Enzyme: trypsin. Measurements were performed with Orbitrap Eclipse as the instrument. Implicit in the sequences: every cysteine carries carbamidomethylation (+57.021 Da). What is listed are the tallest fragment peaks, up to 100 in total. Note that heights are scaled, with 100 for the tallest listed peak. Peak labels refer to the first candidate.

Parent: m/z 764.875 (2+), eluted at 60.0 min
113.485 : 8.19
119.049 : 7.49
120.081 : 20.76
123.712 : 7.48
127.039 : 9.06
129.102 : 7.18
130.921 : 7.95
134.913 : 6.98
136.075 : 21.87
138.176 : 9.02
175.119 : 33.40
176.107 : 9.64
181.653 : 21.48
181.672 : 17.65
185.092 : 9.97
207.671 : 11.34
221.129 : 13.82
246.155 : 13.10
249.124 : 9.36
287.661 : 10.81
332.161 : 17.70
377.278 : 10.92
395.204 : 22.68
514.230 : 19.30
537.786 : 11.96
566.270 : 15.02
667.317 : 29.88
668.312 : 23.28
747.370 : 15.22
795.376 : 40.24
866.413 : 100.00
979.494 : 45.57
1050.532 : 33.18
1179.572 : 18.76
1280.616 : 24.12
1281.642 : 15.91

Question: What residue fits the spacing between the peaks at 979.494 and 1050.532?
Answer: It works out to 71.038, which fits alanine (A) (residue mass 71.037).

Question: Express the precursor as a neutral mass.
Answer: Evaluating 2 × (m/z − 1.00728) gives 1527.735 Da.

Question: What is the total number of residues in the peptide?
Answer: 14 residues.

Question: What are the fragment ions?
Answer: 120.081 = imm. F; 136.075 = imm. Y; 175.119 = y1; 221.129 = a2; 249.124 = b2; 332.161 = b3-18; 395.204 = y3; 566.270 = y5; 667.317 = y6; 795.376 = y7; 866.413 = y8; 979.494 = y9; 1050.532 = y10; 1179.572 = y11; 1280.616 = y12

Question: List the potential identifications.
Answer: FTTEAIAQTGNGYR
Reliability: confident, 99%

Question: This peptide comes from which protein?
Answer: Lipid/polyisoprenoid-binding YceI-like domain-containing protein (Rv1890c, O07742), residues 120 to 133.